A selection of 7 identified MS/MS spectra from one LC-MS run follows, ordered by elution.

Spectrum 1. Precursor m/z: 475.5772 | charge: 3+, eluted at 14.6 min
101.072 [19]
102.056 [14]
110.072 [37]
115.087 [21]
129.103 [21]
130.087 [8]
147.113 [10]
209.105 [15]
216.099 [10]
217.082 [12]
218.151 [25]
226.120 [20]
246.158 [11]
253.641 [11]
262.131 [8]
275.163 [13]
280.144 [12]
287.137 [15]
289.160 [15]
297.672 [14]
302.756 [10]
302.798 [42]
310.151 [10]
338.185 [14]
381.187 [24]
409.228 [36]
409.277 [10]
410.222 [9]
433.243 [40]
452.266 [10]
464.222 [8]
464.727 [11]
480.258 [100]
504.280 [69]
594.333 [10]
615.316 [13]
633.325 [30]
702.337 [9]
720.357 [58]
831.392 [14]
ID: VTHAAPQSEASQAK
Confidence: confident
Explained peaks:
* 101.07 = Imm-Q
* 102.06 = Imm-E
* 110.07 = Imm-H
* 129.10 = y1-H2O
* 130.09 = y1-NH3
* 147.11 = y1
* 209.11 = internal-HA
* 216.10 = internal-QS
* 217.08 = internal-SE
* 218.15 = y2
* 226.12 = internal-PQ
* 280.14 = internal-HAA
* 287.14 = internal-ASQ
* 289.16 = b6 2+
* 310.15 = internal-THA
* 338.19 = b3
* 433.24 = y4
* 452.27 = a5
* 464.73 = y9-NH3 2+
* 480.26 = b5
* 504.28 = y5
* 615.32 = y6-H2O
* 633.33 = y6
* 720.36 = y7
* 831.39 = y8-NH3

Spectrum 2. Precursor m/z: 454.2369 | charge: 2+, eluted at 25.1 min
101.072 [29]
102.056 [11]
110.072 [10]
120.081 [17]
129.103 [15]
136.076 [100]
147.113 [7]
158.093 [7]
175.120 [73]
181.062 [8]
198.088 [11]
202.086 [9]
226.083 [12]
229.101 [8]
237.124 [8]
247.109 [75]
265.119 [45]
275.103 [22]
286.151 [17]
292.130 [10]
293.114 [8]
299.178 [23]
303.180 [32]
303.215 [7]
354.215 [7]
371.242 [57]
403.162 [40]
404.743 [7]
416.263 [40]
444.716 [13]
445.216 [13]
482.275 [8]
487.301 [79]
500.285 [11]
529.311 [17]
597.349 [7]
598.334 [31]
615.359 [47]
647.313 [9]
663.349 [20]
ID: EYQALQR
Confidence: confident
Explained peaks:
* 101.07 = Imm-Q
* 102.06 = a1
* 136.08 = Imm-Y
* 158.09 = y1-NH3
* 175.12 = y1
* 265.12 = a2
* 275.10 = b2-H2O
* 286.15 = y2-NH3
* 292.13 = internal-YQ
* 293.11 = b2
* 303.18 = y2
* 403.16 = b3-H2O
* 416.26 = y3
* 487.30 = y4
* 598.33 = y5-NH3
* 615.36 = y5

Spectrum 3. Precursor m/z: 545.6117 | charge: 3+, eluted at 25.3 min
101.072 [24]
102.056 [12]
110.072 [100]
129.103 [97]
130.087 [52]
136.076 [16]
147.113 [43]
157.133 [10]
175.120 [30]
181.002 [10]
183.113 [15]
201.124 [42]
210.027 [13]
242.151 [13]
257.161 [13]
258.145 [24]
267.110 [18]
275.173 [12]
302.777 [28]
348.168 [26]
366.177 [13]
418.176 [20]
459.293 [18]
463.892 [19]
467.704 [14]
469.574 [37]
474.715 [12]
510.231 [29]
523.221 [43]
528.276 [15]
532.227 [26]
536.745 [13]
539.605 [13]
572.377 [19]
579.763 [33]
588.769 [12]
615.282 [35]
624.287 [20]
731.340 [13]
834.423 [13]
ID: EVHESESHQLALQK
Confidence: probable
Explained peaks:
* 101.07 = Imm-Q
* 102.06 = a1
* 110.07 = Imm-H
* 129.10 = y1-H2O
* 130.09 = y1-NH3
* 147.11 = y1
* 201.12 = a2
* 242.15 = internal-QL
* 257.16 = y2-H2O
* 258.15 = y2-NH3
* 267.11 = internal-HE
* 275.17 = y2
* 348.17 = b3-H2O
* 366.18 = b3
* 459.29 = y4
* 469.57 = y12 3+
* 523.22 = b9-H2O 2+
* 532.23 = b9 2+
* 539.61 = precursor-H2O 3+
* 572.38 = y5
* 579.76 = b10-H2O 2+
* 588.77 = b10 2+
* 615.28 = b11-H2O 2+
* 624.29 = b11 2+

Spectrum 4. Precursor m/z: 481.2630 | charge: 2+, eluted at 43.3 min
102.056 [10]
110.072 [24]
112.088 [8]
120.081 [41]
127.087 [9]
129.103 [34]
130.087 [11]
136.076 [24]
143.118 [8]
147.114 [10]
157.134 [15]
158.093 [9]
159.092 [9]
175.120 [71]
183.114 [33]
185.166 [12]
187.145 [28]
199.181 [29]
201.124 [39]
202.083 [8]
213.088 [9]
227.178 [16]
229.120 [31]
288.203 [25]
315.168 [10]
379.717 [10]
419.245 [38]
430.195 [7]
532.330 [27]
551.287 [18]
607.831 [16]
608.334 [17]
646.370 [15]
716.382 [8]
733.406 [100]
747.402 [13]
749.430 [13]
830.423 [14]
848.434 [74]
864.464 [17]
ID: LDSNLMIR
Confidence: confident
Explained peaks:
* 112.09 = Imm-R-NH3
* 158.09 = y1-NH3
* 175.12 = y1
* 201.12 = a2
* 202.08 = internal-SN
* 229.12 = b2
* 288.20 = y2
* 315.17 = internal-SNL
* 419.25 = y3
* 430.20 = b4
* 532.33 = y4
* 646.37 = y5
* 716.38 = y6-NH3
* 733.41 = y6
* 830.42 = y7-H2O
* 848.43 = y7

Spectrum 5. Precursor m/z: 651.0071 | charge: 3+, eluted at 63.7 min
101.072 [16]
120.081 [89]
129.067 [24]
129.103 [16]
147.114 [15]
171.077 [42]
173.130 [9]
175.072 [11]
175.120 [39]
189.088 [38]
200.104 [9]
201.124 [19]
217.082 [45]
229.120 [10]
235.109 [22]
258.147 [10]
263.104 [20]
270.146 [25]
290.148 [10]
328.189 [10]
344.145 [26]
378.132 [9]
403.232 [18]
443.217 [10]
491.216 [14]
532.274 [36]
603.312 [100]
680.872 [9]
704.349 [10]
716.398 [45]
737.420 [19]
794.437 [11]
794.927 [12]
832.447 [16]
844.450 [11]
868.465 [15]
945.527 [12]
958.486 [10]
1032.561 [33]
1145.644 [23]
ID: TDFDLDVISLKEEGLEK
Confidence: confident
Explained peaks:
* 120.08 = Imm-F
* 129.10 = y1-H2O
* 147.11 = y1
* 189.09 = a2
* 217.08 = b2
* 258.15 = y2-H2O
* 328.19 = internal-LDV
* 344.15 = internal-DLD
* 378.13 = internal-DFD
* 443.22 = internal-DLDV
* 491.22 = internal-DFDL
* 704.35 = y6
* 794.44 = y14 2+
* 832.45 = y7
* 945.53 = y8
* 1032.56 = y9
* 1145.64 = y10
Probable co-eluting peptide: SSLSSAQADFNQLAELDR, charge 3, m/z 651.32; its peaks: b2 175.07, y1 175.12, y2 290.15, y3 403.23, y4 532.27, y5 603.31, y6 716.40, y7 844.45

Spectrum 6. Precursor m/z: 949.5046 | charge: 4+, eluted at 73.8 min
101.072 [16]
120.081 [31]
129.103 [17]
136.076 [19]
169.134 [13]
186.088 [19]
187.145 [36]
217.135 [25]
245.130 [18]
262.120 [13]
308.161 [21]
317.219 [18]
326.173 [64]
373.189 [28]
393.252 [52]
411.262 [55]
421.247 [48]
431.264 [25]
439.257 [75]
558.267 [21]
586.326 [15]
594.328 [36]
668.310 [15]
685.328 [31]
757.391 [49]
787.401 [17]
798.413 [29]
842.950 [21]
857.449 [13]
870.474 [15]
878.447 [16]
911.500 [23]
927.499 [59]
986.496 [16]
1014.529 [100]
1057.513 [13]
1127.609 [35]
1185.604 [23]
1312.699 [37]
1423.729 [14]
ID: [-17.0265]-QLTIFNSQATIIIGGKEQGQPFQGQLSGLYYNGLK
Confidence: probable
Explained peaks:
* 101.07 = Imm-Q
* 120.08 = Imm-F
* 129.10 = y1-H2O
* 136.08 = Imm-Y
* 186.09 = internal-QG
* 217.14 = internal-PF-CO
* 245.13 = internal-PF
* 262.12 = internal-FN
* 308.16 = b3-H2O
* 317.22 = y3
* 326.17 = b3
* 373.19 = internal-QPF
* 411.26 = a4
* 421.25 = b4-H2O
* 431.26 = y4
* 439.26 = b4
* 558.27 = internal-PFQGQ
* 586.33 = b5
* 594.33 = y5
* 757.39 = y6
* 787.40 = b7
* 842.95 = y15 2+
* 870.47 = y7
* 927.50 = y8
* 986.50 = b9
* 1014.53 = y9
* 1127.61 = y10
* 1312.70 = y12
* 1423.73 = y13-NH3

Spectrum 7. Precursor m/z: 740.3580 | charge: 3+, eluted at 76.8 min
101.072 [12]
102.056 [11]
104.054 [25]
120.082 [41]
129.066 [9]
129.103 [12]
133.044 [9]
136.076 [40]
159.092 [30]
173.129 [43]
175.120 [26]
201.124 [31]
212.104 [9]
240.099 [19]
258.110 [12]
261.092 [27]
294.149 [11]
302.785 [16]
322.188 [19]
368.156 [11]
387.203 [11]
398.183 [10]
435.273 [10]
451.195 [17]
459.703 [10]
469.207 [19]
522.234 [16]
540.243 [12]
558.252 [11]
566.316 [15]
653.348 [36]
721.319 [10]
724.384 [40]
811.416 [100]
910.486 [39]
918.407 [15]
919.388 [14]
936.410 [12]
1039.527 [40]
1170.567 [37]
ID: EQQTAYNTLMEVSASMLFR
Confidence: confident
Explained peaks:
* 101.07 = Imm-Q
* 102.06 = a1
* 104.05 = Imm-M
* 120.08 = Imm-F
* 136.08 = Imm-Y
* 175.12 = y1
* 240.10 = b2-H2O
* 258.11 = b2
* 261.09 = internal-ME
* 322.19 = y2
* 368.16 = b3-H2O
* 435.27 = y3
* 469.21 = b4-H2O
* 540.24 = b5-H2O
* 558.25 = b5
* 566.32 = y4
* 653.35 = y5
* 721.32 = b6
* 724.38 = y6
* 811.42 = y7
* 910.49 = y8
* 918.41 = b8-H2O
* 919.39 = b8-NH3
* 936.41 = b8
* 1039.53 = y9
* 1170.57 = y10

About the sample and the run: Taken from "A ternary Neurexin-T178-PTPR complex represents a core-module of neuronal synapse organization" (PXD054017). The study covers Mus musculus and Rattus norvegicus. The proteins had been digested by trypsin. Fragmentation | HCD.